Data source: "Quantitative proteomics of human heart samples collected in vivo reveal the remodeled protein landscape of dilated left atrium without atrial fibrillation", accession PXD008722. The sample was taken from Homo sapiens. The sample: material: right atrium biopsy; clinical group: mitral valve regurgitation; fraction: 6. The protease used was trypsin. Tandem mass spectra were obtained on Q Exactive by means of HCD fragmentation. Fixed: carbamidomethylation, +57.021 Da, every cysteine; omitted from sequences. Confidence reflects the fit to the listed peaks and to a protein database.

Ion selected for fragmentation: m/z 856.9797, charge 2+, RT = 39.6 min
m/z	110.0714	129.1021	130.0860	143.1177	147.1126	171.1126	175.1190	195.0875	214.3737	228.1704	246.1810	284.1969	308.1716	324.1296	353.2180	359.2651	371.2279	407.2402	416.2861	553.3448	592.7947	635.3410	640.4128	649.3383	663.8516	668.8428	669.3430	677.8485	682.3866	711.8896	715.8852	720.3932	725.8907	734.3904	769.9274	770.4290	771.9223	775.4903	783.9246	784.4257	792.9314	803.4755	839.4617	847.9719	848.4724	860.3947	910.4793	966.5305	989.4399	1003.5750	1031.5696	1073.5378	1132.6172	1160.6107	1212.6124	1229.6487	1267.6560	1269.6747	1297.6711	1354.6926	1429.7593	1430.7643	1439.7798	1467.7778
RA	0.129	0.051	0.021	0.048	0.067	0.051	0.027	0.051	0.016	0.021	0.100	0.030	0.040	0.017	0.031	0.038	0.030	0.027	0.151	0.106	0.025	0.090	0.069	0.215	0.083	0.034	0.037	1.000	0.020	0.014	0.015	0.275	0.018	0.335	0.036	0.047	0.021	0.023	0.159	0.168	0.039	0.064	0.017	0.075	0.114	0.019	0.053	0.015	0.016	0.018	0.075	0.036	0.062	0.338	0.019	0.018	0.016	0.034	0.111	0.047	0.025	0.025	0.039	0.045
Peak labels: y1 +K 147.1126; y2 +V 246.1810; y3 +I 359.2651; y4 +G 416.2861; y5 +H 553.3448; y6 +E 682.3866; y8 +PM 910.4793; y9 +Y 1073.5378; y10 +R 1229.6487; y12 +SI 1429.7593; y13++ +L 771.9223; b2 +GL 171.1126; b3 +L 284.1969; b4 +S 371.2279; b6 +IR 640.4128; b7 +Y 803.4755; b9 +PM 1031.5696; b10 +E 1160.6107; b11 +H 1297.6711; b11++ 649.3383; b12 +G 1354.6926; b12++ 677.8485; b13 +I 1467.7778; b13++ 734.3904; b14++ +V 783.9246; y1-H2O 129.1021; y1-NH3 130.0860; y2-H2O 228.1704; y10-NH3 1212.6124; b4-H2O 353.2180; b12-H2O++ 668.8428; a2 143.1177; a9 1003.5750; a10 1132.6172; a11 1269.6747; a13 1439.7798; prec-H2O++ 847.9719; prec-NH3++ 848.4724; int. HG 195.0875; int. HGI 308.1716; int. EHG 324.1296; int. HGIV 407.2402; imm(H) 110.0714; b12-H2O++ iso1 669.3430; b14++ iso1 784.4257; y12 iso1 1430.7643
Sequence: GLLSIRYPMEHGIVK
Match confidence: 99%
Other contenders: none in contention
Matched intensity: 84%; Backbone bonds with an ion: 12 of 14; Neutral mass: 1711.945 Da; Order taken from the database: G1-L2, P8-M9